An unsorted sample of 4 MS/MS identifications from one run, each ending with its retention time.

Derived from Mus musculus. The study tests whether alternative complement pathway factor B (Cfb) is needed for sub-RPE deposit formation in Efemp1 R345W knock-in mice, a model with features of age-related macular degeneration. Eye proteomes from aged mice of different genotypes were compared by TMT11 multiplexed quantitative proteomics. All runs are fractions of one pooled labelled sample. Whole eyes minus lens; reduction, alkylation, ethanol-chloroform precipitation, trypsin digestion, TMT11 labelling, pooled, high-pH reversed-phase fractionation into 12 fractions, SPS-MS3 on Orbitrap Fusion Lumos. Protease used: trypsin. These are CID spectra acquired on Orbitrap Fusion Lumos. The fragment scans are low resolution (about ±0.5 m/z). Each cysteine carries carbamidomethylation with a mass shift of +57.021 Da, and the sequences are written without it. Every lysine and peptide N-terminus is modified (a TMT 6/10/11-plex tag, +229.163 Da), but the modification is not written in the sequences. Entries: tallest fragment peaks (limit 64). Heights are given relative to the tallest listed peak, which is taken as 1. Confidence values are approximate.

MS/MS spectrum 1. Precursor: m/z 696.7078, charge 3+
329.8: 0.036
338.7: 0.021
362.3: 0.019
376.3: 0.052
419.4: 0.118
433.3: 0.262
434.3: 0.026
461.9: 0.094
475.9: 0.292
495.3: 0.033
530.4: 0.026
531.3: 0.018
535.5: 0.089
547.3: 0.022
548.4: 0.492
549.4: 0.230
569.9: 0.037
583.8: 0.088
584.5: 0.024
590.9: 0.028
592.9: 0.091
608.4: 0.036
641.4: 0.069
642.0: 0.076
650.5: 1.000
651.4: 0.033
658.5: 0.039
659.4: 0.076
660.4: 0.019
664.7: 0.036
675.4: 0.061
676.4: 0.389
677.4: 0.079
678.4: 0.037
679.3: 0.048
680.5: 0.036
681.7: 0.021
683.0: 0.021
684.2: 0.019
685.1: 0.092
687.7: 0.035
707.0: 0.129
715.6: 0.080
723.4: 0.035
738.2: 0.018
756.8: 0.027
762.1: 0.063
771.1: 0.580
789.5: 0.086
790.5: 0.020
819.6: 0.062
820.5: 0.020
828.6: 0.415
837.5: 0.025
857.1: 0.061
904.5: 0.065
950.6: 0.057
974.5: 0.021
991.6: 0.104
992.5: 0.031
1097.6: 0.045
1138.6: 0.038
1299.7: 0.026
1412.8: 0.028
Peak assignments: y_1 +K = 376.3; y_2 +G = 433.3; y_3 +D = 548.4; y_4 +Q = 676.4; y_4++ = 338.7; y_5 +L = 789.5; y_6 +D = 904.5; y_7 +S = 991.6; y_8 +F = 1138.6; y_8++ = 569.9; b_2 +QH = 495.3; b_3 +I = 608.4; b_4 +D = 723.4; b_5 +N = 837.5; b_5++ = 419.4; b_6 +L = 950.6; b_6++ = 475.9; b_7 +F = 1097.6; b_8++ +S = 592.9; b_9 +D = 1299.7; b_9++ = 650.5; b_10 +L = 1412.8; b_10++ = 707.0; b_11++ +Q = 771.1; b_12++ +D = 828.6; y_3-H2O = 530.4; y_4-H2O = 658.5; y_4-NH3 = 659.4; y_7-NH3 = 974.5; b_8-H2O++ = 583.8; b_9-H2O++ = 641.4; y_2 isotope = 434.3; y_4-NH3 isotope = 660.4; y_4 isotope = 677.4; y_5 isotope = 790.5; y_7 isotope = 992.5
Sequence: QHIDNLFSDLQDGK
ID confidence: 0.99
Other contenders: none
RT: 157.8 min

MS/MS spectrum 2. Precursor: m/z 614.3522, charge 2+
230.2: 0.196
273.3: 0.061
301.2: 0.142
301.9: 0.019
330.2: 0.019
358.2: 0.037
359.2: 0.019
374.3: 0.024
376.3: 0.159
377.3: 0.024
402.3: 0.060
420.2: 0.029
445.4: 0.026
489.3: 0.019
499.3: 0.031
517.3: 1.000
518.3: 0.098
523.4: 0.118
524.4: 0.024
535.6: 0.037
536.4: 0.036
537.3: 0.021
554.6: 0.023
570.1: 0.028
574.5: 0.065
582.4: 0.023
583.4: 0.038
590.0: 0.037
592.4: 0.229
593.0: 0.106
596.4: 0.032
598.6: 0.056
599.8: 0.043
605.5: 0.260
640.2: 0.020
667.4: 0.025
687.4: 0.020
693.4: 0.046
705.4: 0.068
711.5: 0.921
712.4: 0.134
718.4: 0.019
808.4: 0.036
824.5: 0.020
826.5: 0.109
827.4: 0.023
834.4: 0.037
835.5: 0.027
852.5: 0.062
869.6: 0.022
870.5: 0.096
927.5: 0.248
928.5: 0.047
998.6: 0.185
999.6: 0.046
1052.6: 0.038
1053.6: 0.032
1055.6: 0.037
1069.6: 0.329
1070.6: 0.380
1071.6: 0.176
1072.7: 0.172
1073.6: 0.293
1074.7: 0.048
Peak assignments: y_1 +K = 376.3; y_2 +F = 523.4; y_4 +TS = 711.5; y_5 +D = 826.5; y_6 +T = 927.5; b_1 +A = 301.2; b_2 +T = 402.3; b_3 +D = 517.3; b_5 +TS = 705.4; b_6 +F = 852.5; y_1-H2O = 358.2; y_3-H2O = 592.4; y_4-H2O = 693.4; y_5-H2O = 808.4; b_3-H2O = 499.3; b_5-H2O = 687.4; b_6-H2O = 834.4; a_1 = 273.3; a_2 = 374.3; a_3 = 489.3; a_6 = 824.5; precursor-H2O++ = 605.5; y_1 isotope = 377.3; b_3 isotope = 518.3; y_2 isotope = 524.4; y_4 isotope = 712.4; y_5 isotope = 827.4; y_6 isotope = 928.5
Sequence: ATDTSFK
ID confidence: 0.98
Other contenders: none
RT: 63.1 min

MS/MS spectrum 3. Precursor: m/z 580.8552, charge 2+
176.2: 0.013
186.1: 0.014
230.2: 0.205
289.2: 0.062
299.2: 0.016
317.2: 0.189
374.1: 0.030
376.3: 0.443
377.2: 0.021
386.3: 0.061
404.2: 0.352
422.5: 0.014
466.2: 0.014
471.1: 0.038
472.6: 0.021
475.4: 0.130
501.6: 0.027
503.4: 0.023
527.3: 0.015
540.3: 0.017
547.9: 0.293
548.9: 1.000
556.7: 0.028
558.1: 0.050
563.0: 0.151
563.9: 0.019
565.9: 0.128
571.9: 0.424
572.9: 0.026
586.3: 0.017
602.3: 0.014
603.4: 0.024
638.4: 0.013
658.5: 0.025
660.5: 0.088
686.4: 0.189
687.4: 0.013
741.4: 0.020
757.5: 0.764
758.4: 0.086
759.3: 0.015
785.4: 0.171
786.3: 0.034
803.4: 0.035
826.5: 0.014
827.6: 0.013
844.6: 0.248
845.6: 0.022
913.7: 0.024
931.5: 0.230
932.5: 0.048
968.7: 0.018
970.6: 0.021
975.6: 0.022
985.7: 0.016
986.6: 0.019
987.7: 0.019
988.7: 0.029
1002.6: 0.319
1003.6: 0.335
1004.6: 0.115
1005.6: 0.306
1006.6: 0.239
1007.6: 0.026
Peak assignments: y_2 +VK = 475.4; y_3 +Q = 603.4; y_4 +G = 660.5; y_5 +P = 757.5; y_6 +S = 844.6; b_1 +S = 317.2; b_2 +S = 404.2; b_5 +PGQ = 686.4; b_6 +V = 785.4; b_2-H2O = 386.3; a_1 = 289.2; y_1 or a_2 = 376.3; precursor-H2O++ = 571.9; b_5 isotope = 687.4; y_5 isotope = 758.4; b_6 isotope = 786.3; y_6 isotope = 845.6
Sequence: SSPGQVK
ID confidence: 0.99
Other contenders: none
RT: 24.9 min

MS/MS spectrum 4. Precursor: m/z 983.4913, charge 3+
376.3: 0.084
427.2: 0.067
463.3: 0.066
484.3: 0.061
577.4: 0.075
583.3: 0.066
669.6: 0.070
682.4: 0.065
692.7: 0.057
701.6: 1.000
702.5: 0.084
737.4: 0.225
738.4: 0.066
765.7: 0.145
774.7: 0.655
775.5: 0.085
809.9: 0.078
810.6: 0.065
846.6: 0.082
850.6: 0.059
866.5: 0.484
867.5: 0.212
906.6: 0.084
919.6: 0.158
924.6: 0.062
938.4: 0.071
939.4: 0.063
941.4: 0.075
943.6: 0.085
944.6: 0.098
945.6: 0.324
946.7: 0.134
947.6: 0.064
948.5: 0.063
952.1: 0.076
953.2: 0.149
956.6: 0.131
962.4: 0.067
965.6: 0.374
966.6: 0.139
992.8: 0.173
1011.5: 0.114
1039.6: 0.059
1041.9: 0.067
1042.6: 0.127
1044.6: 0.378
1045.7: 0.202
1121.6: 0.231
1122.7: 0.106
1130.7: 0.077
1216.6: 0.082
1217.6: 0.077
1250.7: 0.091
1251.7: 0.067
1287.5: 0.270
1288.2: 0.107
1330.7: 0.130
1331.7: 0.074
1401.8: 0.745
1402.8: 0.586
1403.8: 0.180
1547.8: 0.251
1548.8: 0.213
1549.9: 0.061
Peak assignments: y_1 +K = 376.3; y_2 +S = 463.3; y_3 +N = 577.4; y_4 +C = 737.4; y_5 +E = 866.5; y_6 +V = 965.6; y_8 +GV = 1121.6; y_9 +E = 1250.7; y_12 +PAE = 1547.8; y_12++ = 774.7; y_13++ +A = 809.9; y_15++ +DN = 924.6; y_16++ +G = 953.2; b_5 = 846.6; b_6 +V = 945.6; b_7 +V = 1044.6; b_9 +GD = 1216.6; b_10 +N = 1330.7; b_11 +A = 1401.8; b_11++ = 701.6; b_17++ = 992.8; b_22++ = 1287.5; y_12-H2O++ = 765.7; y_4 isotope = 738.4; y_5 isotope = 867.5; b_6 isotope = 946.7; y_6 isotope = 966.6; b_7 isotope = 1045.7; y_8 isotope = 1122.7; b_9 isotope = 1217.6; y_9 isotope = 1251.7; b_10 isotope = 1331.7; b_11 isotope = 1402.8; y_12 isotope = 1548.8
Sequence: CPVM[Oxidation]LVVGDNAPAEEGVVECNSK
ID confidence: 0.99
Other contenders: none
RT: 156.2 min